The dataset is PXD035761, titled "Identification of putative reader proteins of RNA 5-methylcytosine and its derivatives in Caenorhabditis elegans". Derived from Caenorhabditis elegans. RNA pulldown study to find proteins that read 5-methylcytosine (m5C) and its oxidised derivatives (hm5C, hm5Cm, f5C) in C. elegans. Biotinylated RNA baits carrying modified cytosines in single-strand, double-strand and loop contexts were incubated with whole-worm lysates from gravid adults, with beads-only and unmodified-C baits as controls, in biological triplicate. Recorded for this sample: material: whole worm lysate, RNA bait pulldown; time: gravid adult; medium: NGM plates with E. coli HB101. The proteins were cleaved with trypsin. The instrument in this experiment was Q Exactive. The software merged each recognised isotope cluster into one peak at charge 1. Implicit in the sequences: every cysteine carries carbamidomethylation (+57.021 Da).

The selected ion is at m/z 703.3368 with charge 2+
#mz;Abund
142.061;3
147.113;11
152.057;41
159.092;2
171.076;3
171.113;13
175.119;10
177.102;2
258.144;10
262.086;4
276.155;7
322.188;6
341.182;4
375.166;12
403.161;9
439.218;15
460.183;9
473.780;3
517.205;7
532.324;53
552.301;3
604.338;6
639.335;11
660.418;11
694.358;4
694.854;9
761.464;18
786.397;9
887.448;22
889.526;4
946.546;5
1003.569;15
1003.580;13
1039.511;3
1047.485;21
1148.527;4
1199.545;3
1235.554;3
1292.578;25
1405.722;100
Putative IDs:
#1 IGSTCTFSIYEK	0.99
Chemical formula: C62H96N14O21S
Error: -0.3 ppm
Observed mass: 1404.659 Da
Fragment matches: y1 147.113; y2 276.155; y3 439.218; y4 552.301; y5 639.335; y6 786.397; y7 887.448; y8 1047.485; y9 1148.527; y10 1235.554; y11 1292.578; b2 171.113; b3 258.144; b4-18 341.182